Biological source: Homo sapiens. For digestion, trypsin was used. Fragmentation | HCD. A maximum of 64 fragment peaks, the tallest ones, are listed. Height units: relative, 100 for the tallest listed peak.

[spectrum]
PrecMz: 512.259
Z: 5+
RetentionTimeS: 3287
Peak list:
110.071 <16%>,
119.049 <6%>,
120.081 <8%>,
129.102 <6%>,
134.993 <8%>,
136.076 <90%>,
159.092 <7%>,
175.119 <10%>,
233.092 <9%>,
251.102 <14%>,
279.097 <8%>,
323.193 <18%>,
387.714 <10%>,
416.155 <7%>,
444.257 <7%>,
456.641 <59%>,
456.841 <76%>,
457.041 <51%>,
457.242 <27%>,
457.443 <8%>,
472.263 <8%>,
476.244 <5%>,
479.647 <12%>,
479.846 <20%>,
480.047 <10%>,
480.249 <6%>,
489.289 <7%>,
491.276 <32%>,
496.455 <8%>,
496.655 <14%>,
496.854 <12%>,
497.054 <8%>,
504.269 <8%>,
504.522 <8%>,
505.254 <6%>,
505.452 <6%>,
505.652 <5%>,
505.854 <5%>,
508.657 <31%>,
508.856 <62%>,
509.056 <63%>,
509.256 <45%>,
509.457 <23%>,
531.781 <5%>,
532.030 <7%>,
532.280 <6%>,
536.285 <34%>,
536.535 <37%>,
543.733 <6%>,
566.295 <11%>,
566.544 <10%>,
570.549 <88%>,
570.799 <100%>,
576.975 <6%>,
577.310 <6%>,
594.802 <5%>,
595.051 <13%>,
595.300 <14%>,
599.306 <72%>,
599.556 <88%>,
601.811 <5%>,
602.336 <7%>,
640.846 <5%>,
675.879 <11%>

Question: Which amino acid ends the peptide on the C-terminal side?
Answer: Arginine, i.e. R.

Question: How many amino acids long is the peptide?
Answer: The peptide has 20 residues.

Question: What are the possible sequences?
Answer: YDHQREQELREWIEGVTGRR
Assignment confidence: near certain, 99%

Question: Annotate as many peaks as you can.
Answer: 136.08 immonium Y, 456.84 y18^5 isotope, 509.06 parent-NH3^5 isotope, 508.86 parent-NH3^5, 456.64 y18^5, 457.04 y18^5 2nd isotope, 509.26 parent-NH3^5 2nd isotope, 491.28 y12+++, 508.66 parent-H2O^5, 457.24 y18^5 3rd isotope, 509.46 parent-NH3^5 3rd isotope, 479.85 y19^5 isotope, 323.19 y6++, 110.07 immonium H, 251.10 a2, 479.65 y19^5, 387.71 y7++, 480.05 y19^5 2nd isotope, 175.12 y1, 472.26 y4-NH3, 279.10 b2, 489.29 y4, 159.09 immonium W, 416.16 b3, 444.26 y8++, 577.31 y14+++ isotope, 480.25 y19^5 3rd isotope, 543.73 b8++, 576.98 y14+++, 601.81 y10++